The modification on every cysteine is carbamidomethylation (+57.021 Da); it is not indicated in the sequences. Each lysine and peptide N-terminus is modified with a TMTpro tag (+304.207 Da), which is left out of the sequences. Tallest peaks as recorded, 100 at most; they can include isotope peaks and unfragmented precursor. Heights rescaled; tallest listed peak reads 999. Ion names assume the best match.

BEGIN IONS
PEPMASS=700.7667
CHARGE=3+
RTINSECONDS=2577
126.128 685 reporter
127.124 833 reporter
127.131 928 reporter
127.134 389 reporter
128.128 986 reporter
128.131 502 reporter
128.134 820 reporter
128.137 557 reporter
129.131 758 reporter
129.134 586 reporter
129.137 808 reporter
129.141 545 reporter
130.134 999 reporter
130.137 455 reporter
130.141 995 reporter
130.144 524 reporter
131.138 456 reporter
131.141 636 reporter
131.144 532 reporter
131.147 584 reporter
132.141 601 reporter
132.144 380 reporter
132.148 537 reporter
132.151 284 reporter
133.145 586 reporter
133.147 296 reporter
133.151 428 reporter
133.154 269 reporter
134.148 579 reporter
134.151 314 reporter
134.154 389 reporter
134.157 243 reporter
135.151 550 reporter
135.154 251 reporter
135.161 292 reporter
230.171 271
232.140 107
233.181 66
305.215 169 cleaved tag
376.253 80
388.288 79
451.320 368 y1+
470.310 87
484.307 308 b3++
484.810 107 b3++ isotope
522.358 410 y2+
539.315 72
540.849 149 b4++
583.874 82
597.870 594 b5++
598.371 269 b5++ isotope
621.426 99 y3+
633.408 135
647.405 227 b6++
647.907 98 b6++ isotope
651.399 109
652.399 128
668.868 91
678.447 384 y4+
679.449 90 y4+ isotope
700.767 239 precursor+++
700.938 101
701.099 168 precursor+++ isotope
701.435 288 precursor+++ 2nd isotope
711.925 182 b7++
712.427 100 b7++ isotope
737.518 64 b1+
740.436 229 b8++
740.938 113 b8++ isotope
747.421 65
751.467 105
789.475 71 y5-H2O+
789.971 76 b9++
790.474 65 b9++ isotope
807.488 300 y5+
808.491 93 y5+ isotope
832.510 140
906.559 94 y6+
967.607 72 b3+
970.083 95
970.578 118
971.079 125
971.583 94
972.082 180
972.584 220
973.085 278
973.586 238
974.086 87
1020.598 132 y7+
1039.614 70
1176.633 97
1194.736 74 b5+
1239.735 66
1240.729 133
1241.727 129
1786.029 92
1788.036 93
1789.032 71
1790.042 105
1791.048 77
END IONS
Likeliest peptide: KTEINVEGVAK (very strong, 99%)
Chemical formula: C75[13C]21H165N17[15N]6O27; Intensity explained: 86%; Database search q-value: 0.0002; Source protein: Cordon-bleu protein-like 1 (COBLL1, Q53SF7); Species: Homo sapiens

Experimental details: The biological material was derived from Homo sapiens. Protein digestion was performed with trypsin. The spectra were recorded with HCD fragmentation.